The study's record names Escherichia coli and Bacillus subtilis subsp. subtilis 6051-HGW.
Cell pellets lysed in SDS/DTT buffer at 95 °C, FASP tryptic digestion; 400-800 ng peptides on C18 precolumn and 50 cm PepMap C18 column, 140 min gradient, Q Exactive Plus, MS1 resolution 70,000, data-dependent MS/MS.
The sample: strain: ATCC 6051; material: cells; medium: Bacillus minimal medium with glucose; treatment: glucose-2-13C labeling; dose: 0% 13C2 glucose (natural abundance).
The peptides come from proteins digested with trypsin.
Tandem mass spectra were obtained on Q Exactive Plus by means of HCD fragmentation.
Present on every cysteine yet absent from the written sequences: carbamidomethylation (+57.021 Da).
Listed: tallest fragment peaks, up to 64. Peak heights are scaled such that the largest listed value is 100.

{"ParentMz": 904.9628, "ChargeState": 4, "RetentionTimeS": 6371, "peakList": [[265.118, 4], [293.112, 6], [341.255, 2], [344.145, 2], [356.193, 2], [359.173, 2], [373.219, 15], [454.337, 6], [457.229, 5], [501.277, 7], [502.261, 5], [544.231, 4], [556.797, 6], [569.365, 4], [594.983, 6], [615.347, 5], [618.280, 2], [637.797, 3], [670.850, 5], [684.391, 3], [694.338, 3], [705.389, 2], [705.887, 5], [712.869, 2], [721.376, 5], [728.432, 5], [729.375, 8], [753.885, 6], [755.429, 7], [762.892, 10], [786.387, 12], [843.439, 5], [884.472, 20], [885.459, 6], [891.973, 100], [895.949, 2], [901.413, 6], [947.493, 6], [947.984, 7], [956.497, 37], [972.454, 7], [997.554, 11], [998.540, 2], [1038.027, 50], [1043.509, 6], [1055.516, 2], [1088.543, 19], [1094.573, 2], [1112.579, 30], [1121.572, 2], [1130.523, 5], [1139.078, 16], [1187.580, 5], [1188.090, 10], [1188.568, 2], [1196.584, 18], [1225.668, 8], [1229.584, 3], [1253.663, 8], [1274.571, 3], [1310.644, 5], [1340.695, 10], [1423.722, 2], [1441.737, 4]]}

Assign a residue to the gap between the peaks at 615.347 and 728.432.
That is a gap of 113.085, so it matches leucine or isoleucine (L/I) (residue mass 113.084).

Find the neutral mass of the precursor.
3615.822 Da, calculated as (m/z − 1.00728) × 4.

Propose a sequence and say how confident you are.
KVLLDDAELDLDTTYEPFERPLGEELLEPTR
Reliability: 99%

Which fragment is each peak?
y3 +PTR (373.219), y4 +E (502.261), y5 +L (615.347), y6 +L (728.432), y11 (1253.663), y12²⁺ +R (705.389), y14²⁺ +FE (843.439), y15²⁺ +P (891.973), y15³⁺ (594.983), y16²⁺ +E (956.497), y17²⁺ +Y (1038.027), y18²⁺ +T (1088.543), y19²⁺ +T (1139.078), y20²⁺ +D (1196.584), y22²⁺ +DL (1310.644), b3 +KVL (341.255), b4 +L (454.337), b5 +D (569.365), b6 +D (684.391), b7 +A (755.429), b8 +E (884.472), b9 +L (997.554), b10 +D (1112.579), b10²⁺ (556.797), b11 +L (1225.668), b12 +D (1340.695), b12²⁺ (670.850), b13 +T (1441.737), b13²⁺ (721.376), y3-NH3 (356.193), y16-H2O²⁺ (947.493), y16-NH3²⁺ (947.984), y20-H2O²⁺ (1187.580), b10-H2O (1094.573), b13-H2O (1423.722), b13-NH3²⁺ (712.869), b14-H2O²⁺ (762.892), int. TY (265.118), int. YE (293.112), int. LDD (344.145), int. LLDD (457.229), y20-H2O²⁺ isotope (1188.090)

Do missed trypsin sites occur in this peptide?
Yes, 1; the enzyme did not cut after K1.

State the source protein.
Phosphoribosylformylglycinamidine cyclo-ligase (purM, P12043, Bacillus subtilis), residues 196 to 226.

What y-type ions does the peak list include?
y3, y4, y5, y6, y11, y12, y14, y15, y16, y17, y18, y19, y20 and y22.

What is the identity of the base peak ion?
The ion y15²⁺ gives the peak at m/z 891.973; it corresponds to the last 15 residues (PFERPLGEELLEPTR), charge 2+.